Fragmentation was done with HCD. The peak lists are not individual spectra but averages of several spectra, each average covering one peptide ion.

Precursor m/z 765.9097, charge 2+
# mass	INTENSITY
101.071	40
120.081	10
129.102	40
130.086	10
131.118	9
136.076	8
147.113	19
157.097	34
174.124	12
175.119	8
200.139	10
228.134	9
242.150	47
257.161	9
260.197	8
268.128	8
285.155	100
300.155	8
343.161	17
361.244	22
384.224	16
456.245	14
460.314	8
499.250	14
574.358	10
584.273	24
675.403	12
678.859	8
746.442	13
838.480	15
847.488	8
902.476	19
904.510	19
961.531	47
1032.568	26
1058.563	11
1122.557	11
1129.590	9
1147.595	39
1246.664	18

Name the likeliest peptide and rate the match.
(carb)-LQVDAGGTATNVTLK
How sure: secure, 99%

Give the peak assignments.
imm Q (101.071) | a1 (129.102) | y1-NH3 (130.086) | y1 (147.113) | b1 (157.097) | internal QV-CO (200.139) | internal QV (228.134) | a2 (257.161) | y2 (260.197) | b2-NH3 (268.128) | b2 (285.155) | internal QVD (343.161) | y3 (361.244) | b3 (384.224) | y4 (460.314) | b4 (499.250) | y5 (574.358) | y6 (675.403) | y14-H2O(2+) (678.859) | y7 (746.442) | y8 (847.488) | y9 (904.510) | y10 (961.531) | y11 (1032.568) | y12-H2O (1129.590) | y12 (1147.595) | y13 (1246.664)